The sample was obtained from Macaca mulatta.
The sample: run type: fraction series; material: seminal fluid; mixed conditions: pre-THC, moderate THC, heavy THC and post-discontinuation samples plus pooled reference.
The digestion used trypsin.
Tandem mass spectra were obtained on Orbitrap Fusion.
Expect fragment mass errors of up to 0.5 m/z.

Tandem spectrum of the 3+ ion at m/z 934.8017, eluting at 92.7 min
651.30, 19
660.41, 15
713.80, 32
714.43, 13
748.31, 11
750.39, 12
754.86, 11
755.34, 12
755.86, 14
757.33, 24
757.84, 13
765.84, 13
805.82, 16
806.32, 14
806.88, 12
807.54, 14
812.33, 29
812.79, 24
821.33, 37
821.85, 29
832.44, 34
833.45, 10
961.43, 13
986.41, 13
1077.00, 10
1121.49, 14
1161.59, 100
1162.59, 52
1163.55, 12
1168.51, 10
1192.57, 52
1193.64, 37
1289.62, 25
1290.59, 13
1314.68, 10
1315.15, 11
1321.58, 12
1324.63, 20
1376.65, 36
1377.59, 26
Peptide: (tmtpro)-LLEGDEC(cam)APHSQPWQVALYER
Estimated confidence: 0.99
Close rivals: none
Modified residues: a TMTpro tag on the N-terminus and carbamidomethylation on C7
Formula: C118[13C]7H189N31[15N]2O38S
Calculated monoisotopic mass: 2801.3768 Da
Precursor mass error: +2.3 ppm
Share of listed intensity explained: 73%
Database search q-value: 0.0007
Order not fixed by the main ion series: L1-E3, G4-D5, P9-H10, S11-Q12, P13-Q15, A17-L18, Y19-E20
Peaks accounted for: {"651.30": "y5", "750.39": "y6", "1161.59": "y9", "1376.65": "y11", "805.82": "y13^2", "986.41": "y16^2", "660.41": "b3", "832.44": "b5", "961.43": "b6", "1121.49": "b7", "1192.57": "b8", "713.80": "b10^2", "821.33": "b12^2", "1077.00": "b16^2", "1168.51": "b18^2", "1314.68": "b20^2", "812.33": "b12-H2O^2", "748.31": "b11-H2O^2 or y12-H2O^2", "757.33": "y12^2 or b11^2", "1289.62": "b9 or y10", "833.45": "b5 iso1", "1162.59": "y9 iso1", "1193.64": "b8 iso1", "1377.59": "y11 iso1"}